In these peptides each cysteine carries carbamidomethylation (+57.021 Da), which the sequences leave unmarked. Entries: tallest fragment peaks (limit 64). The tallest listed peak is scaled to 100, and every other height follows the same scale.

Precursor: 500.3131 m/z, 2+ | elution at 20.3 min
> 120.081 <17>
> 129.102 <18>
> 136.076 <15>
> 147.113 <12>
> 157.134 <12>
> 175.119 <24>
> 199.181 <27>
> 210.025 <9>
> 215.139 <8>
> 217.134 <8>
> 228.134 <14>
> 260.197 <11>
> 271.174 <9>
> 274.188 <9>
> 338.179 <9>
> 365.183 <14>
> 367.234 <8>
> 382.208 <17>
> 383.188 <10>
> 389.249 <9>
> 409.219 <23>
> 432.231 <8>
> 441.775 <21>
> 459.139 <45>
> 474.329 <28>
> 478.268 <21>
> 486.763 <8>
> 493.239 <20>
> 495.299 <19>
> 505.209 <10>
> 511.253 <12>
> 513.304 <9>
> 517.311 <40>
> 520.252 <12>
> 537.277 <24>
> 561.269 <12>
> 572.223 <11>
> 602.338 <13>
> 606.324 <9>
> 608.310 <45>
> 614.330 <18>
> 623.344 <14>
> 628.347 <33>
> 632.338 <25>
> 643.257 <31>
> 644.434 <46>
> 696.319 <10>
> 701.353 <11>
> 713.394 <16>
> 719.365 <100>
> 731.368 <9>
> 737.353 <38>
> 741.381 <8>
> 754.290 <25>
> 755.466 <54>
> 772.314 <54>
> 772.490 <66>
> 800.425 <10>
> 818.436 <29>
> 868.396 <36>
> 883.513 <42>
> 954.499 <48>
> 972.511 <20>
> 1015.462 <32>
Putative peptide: VQQGITLIK
Assignment confidence: high
Competing matches: none close
Elemental formula: C45H82N12O13
Theoretical neutral mass: 998.6124 Da
Precursor error: -0.8 ppm
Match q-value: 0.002
Protein: Anaphase-promoting complex subunit 4 WD40 domain-containing protein (PPAR00522_LOCUS19662, A0A7S0VRF7)
Residues: 298-306
Observed mass: 998.612 Da
Peak identities:
> 120.081 <17> (unknown)
> 129.102 <18> (y(1)-18)
> 136.076 <15> (unknown)
> 147.113 <12> (y(1))
> 157.134 <12> (unknown)
> 175.119 <24> (unknown)
> 199.181 <27> (unknown)
> 210.025 <9> (unknown)
> 215.139 <8> (unknown)
> 217.134 <8> (unknown)
> 228.134 <14> (b(2))
> 260.197 <11> (y(2))
> 271.174 <9> (unknown)
> 274.188 <9> (unknown)
> 338.179 <9> (b(3)-18)
> 365.183 <14> (unknown)
> 367.234 <8> (unknown)
> 382.208 <17> (unknown)
> 383.188 <10> (unknown)
> 389.249 <9> (unknown)
> 409.219 <23> (unknown)
> 432.231 <8> (unknown)
> 441.775 <21> (y(8)-18(2+))
> 459.139 <45> (unknown)
> 474.329 <28> (y(4))
> 478.268 <21> (unknown)
> 486.763 <8> (unknown)
> 493.239 <20> (unknown)
> 495.299 <19> (unknown)
> 505.209 <10> (unknown)
> 511.253 <12> (unknown)
> 513.304 <9> (unknown)
> 517.311 <40> (unknown)
> 520.252 <12> (unknown)
> 537.277 <24> (unknown)
> 561.269 <12> (unknown)
> 572.223 <11> (unknown)
> 602.338 <13> (unknown)
> 606.324 <9> (unknown)
> 608.310 <45> (unknown)
> 614.330 <18> (unknown)
> 623.344 <14> (unknown)
> 628.347 <33> (unknown)
> 632.338 <25> (unknown)
> 643.257 <31> (unknown)
> 644.434 <46> (y(6))
> 696.319 <10> (unknown)
> 701.353 <11> (unknown)
> 713.394 <16> (unknown)
> 719.365 <100> (unknown)
> 731.368 <9> (unknown)
> 737.353 <38> (unknown)
> 741.381 <8> (unknown)
> 754.290 <25> (unknown)
> 755.466 <54> (y(7)-17)
> 772.314 <54> (unknown)
> 772.490 <66> (y(7))
> 800.425 <10> (unknown)
> 818.436 <29> (unknown)
> 868.396 <36> (unknown)
> 883.513 <42> (unknown)
> 954.499 <48> (unknown)
> 972.511 <20> (unknown)
> 1015.462 <32> (unknown)
Looks chimeric with: VKRDDVTASLVVSDQTLR [z=4] - y(1) 175.12, y(3) 389.25, y(4) 517.31, b(5) 614.33, y(5) 632.34, b(6) 713.39, y(6) 719.37, y(7) 818.44, b(9) 972.51

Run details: In terms of species, the sample is from Polytomella sp. SAG 198.80. The peptides come from proteins digested with trypsin. The experiment used Q Exactive HF as its mass spectrometer.